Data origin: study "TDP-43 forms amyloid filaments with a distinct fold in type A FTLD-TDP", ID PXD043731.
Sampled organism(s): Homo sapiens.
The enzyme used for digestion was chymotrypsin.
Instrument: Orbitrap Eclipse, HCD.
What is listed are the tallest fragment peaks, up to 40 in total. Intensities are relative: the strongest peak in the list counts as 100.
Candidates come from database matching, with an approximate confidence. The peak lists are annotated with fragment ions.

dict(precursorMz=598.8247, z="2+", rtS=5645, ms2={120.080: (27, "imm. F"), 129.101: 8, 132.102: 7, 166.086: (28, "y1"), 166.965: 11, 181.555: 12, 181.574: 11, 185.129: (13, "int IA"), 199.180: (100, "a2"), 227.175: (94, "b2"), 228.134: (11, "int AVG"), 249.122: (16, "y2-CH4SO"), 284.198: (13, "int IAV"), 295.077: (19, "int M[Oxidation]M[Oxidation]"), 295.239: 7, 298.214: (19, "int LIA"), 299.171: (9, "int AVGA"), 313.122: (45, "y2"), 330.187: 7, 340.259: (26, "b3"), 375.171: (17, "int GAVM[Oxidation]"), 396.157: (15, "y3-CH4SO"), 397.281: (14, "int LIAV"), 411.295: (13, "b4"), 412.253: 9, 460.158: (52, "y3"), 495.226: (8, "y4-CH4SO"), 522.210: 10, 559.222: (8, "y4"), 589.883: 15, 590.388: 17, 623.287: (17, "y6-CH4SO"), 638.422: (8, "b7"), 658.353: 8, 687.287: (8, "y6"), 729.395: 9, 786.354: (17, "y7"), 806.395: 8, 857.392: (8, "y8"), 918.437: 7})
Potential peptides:
1) ILIAVGAVM[Oxidation]M[Oxidation]F - 99%
Modified residues: oxidation on M9 and oxidation on M10
Elemental formula: C55H93N11O14S2
Error: +0.3 ppm
Share of listed intensity explained: 81%
Bonds covered: 8 of 10
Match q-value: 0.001
Measured neutral mass: 1195.635 Da
Order not fixed by the main ion series: G6-A7